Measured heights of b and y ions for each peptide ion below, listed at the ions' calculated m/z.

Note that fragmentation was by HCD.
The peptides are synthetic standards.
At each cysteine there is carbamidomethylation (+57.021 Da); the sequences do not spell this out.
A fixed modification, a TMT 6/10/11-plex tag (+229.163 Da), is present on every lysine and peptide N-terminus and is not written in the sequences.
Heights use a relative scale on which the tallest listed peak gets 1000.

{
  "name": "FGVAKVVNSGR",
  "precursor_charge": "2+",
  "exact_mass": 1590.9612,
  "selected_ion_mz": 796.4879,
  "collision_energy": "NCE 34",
  "productMz": [1215.737, 175.119, 1059.647, 377.239, 533.328, 434.260, 604.366, 530.850, 481.315, 961.624, 532.284, 1060.692, 433.215, 580.384, 319.172, 608.372, 637.405, 631.352, 988.610, 1158.716, 680.921, 232.140, 709.432],
  "rel": [1000, 920, 710, 670, 630, 610, 520, 490, 460, 380, 370, 370, 340, 270, 250, 250, 250, 240, 240, 200, 190, 180, 140],
  "assignment": ["y10", "y1", "y8", "b1", "b3", "b2", "b4", "b6^2", "b5^2", "b5", "y5", "b6", "y4", "b7^2", "y3", "y10^2", "b8^2", "y6", "y7", "y9", "b9^2", "y2", "b10^2"]
}

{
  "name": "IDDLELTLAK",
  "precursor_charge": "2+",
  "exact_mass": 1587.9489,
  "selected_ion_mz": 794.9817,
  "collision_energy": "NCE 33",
  "productMz": [573.308, 376.276, 815.435, 1016.655, 458.281, 447.313, 661.445, 343.254, 774.529, 560.397, 686.392, 928.519, 1246.709, 1213.688, 1029.567, 903.571, 1142.651, 1131.682],
  "rel": [1000, 860, 470, 470, 460, 390, 370, 320, 300, 260, 230, 220, 210, 200, 170, 160, 140, 130],
  "assignment": ["b3", "y1", "b5", "y7", "b2", "y2", "y4", "b1", "y5", "y3", "b4", "b6", "y9", "b9", "b7", "y6", "b8", "y8"]
}

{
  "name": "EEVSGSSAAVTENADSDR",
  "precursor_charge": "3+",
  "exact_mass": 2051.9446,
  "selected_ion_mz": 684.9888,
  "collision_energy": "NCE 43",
  "productMz": [175.119, 587.324, 377.178, 488.255, 907.375, 674.356, 731.377, 677.285, 976.478, 806.328, 818.409, 905.441, 359.213, 1006.444, 1047.516, 492.205],
  "rel": [1000, 990, 690, 670, 620, 470, 470, 420, 380, 330, 320, 290, 260, 240, 230, 180],
  "assignment": ["y1", "b3", "y3", "b2", "y8", "b4", "b5", "y6", "b8", "y7", "b6", "b7", "b1", "y9", "b9", "y4"]
}

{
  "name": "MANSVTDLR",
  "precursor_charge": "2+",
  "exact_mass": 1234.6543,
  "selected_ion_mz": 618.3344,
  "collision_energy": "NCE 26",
  "productMz": [288.203, 948.466, 175.119, 361.211, 732.391, 875.458, 432.248, 633.323, 1061.550, 546.291, 833.439, 603.346, 804.421],
  "rel": [1000, 700, 70, 50, 50, 40, 30, 30, 30, 20, 20, 10, 10],
  "assignment": ["y2", "b7", "y1", "b1", "b5", "y8", "b2", "b4", "b8", "b3", "b6", "y5", "y7"]
}

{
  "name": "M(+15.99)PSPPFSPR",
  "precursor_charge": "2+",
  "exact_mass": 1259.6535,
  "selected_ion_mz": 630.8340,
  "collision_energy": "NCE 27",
  "productMz": [884.462, 377.206, 902.464, 755.396, 175.119, 700.378, 989.496, 561.290, 603.325, 272.172, 1086.549, 350.692, 359.204, 474.258, 658.343, 787.410],
  "rel": [1000, 550, 300, 280, 190, 150, 150, 90, 90, 80, 40, 20, 20, 20, 20, 20],
  "assignment": ["y8", "b1", "b6", "b5", "y1", "y6", "b7", "b3", "y5", "y2", "b8", "y6^2", "y3", "b2", "b4", "y7"]
}

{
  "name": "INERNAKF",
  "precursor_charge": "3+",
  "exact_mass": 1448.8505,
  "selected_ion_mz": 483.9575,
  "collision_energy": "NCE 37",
  "productMz": [708.424, 523.344, 586.340, 457.297, 594.381, 343.254, 554.309, 371.724, 432.766, 166.086, 497.288, 927.521, 428.746, 742.441],
  "rel": [1000, 990, 960, 860, 860, 740, 630, 590, 510, 430, 400, 240, 190, 80],
  "assignment": ["y4", "y2", "b3", "b2", "y3", "b1", "y7^2", "b4^2", "y5^2", "y1", "y6^2", "b6", "b5^2", "b4"]
}

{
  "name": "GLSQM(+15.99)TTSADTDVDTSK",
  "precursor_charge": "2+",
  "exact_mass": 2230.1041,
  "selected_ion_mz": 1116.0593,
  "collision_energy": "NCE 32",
  "productMz": [564.355, 778.451, 994.525, 615.366, 400.276, 376.276, 679.382, 487.308, 463.308, 1109.552, 1237.593, 1368.669, 893.478, 287.192, 1180.589, 1267.621, 762.402, 1453.668, 863.449, 964.497, 1469.717, 1051.529, 1667.763, 1122.566, 1552.736],
  "rel": [1000, 460, 430, 320, 250, 240, 220, 210, 200, 130, 130, 130, 120, 100, 100, 100, 80, 80, 70, 70, 70, 50, 50, 40, 30],
  "assignment": ["y3", "y5", "y7", "b4", "b2", "y1", "y4", "b3", "y2", "y8", "b10", "y11", "y6", "b1", "y9", "y10", "b5", "b12", "b6", "b7", "y12", "b8", "b14", "b9", "b13"]
}

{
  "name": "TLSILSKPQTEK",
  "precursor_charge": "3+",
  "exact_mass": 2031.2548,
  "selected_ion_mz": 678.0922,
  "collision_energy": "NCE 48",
  "productMz": [531.334, 331.218, 376.276, 831.477, 444.302, 644.418, 606.366, 757.502, 505.318, 844.534, 734.425, 601.400, 594.871, 694.929, 638.387],
  "rel": [1000, 960, 570, 510, 500, 380, 250, 240, 190, 100, 70, 50, 20, 20, 10],
  "assignment": ["b3", "b1", "y1", "y5", "b2", "b4", "y3", "b5", "y2", "b6", "y4", "b7^2", "y6^2", "y8^2", "y7^2"]
}

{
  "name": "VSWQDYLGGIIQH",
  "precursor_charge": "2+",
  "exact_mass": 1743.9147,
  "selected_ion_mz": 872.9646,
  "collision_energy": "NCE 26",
  "productMz": [156.077, 284.135, 845.435, 1348.710, 397.219, 1235.626, 1589.853, 1461.794, 1121.583, 624.346, 329.239, 1008.499, 900.494, 567.325, 730.409, 1178.604, 416.271, 510.303, 602.350, 737.430, 1015.521, 1329.659],
  "rel": [1000, 270, 270, 240, 230, 210, 210, 200, 150, 130, 120, 120, 100, 60, 60, 60, 40, 30, 30, 30, 30, 20],
  "assignment": ["y1", "y2", "b5", "b10", "y3", "b9", "b12", "b11", "b7", "y6", "b1", "b6", "y8", "y5", "b4", "b8", "b2", "y4", "b3", "y7", "y9", "y11"]
}